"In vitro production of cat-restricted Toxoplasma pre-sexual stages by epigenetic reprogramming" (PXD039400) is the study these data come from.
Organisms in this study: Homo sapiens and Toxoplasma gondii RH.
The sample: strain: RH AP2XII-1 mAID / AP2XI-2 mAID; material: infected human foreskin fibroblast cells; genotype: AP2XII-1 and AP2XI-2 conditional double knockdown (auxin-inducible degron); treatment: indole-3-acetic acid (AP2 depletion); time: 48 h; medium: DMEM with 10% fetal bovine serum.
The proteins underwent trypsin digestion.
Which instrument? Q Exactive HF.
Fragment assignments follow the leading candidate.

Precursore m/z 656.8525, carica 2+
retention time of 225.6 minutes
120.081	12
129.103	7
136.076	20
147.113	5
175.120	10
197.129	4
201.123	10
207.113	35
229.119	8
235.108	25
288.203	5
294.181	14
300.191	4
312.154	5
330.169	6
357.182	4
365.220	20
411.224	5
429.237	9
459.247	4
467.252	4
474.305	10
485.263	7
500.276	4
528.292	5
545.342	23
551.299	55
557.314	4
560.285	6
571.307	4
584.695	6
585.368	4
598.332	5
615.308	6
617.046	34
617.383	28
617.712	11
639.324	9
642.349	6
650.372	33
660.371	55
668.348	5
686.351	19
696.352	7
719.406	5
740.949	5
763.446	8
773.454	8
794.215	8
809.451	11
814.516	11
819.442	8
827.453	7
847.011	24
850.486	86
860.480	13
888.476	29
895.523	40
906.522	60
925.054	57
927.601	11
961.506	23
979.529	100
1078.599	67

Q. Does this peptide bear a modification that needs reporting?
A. No, none.

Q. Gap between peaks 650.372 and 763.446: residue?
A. A gap of 113.074 fits leucine or isoleucine (L/I), residue mass 113.084.

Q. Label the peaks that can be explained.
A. 979.529 y(8) | 850.486 y(7) | 1078.599 y(9) | 551.299 y(4) | 207.113 a(2) | 650.372 y(5) | 235.108 b(2) | 961.506 y(8)-H2O | 365.220 y(3) | 136.076 Y immonium | 294.181 y(2) | 120.081 F immonium | 201.123 int(SL) | 429.237 int(VESL) | 229.119 int(VE) | 763.446 y(6) | 129.103 y(1)-H2O | 330.169 int(ESL) | 312.154 int(ESL-H2O) | 147.113 y(1) | 300.191 int(SLV)

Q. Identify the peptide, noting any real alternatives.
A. AYVESLVWAFK
Confidence in the match: 99%

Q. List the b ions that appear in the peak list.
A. b2.

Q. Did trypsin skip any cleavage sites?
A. Missed cleavages: none.

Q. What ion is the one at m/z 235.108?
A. m/z 235.108 represents b(2), namely the first 2 residues (AY), charge 1+.

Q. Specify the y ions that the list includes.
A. y1, y2, y3, y4, y5, y6, y7, y8 and y9.